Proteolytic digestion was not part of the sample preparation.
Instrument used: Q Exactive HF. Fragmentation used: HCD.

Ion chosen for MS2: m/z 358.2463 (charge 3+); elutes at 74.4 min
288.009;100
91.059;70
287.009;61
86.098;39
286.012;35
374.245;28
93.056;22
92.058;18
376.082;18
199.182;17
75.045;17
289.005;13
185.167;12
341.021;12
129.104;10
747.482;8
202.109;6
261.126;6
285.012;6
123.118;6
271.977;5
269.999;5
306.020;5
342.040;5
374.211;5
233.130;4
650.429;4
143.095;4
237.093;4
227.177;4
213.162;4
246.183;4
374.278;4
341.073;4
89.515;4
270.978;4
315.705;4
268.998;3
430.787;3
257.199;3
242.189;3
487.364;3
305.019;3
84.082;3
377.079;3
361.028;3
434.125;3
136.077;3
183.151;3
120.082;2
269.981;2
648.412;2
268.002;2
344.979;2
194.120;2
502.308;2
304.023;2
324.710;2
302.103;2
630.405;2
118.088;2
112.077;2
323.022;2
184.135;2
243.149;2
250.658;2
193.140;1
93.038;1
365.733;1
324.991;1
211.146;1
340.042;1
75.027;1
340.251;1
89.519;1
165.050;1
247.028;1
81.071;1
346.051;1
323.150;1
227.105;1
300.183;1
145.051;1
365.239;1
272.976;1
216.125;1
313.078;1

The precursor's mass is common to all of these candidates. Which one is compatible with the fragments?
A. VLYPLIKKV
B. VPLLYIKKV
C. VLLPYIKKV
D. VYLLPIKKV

(C)

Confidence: confident, 99%
Peaks accounted for: 84.082 imm K-17 | 86.098 imm L/I | 118.088 y1 | 136.077 imm Y | 185.167 a2 | 213.162 b2 | 246.183 y2 | 365.733 y6-17(2+) | 374.245 y6(2+) | 374.278 y3 | 430.787 y7(2+) | 487.364 y4 | 650.429 y5 | 747.482 y6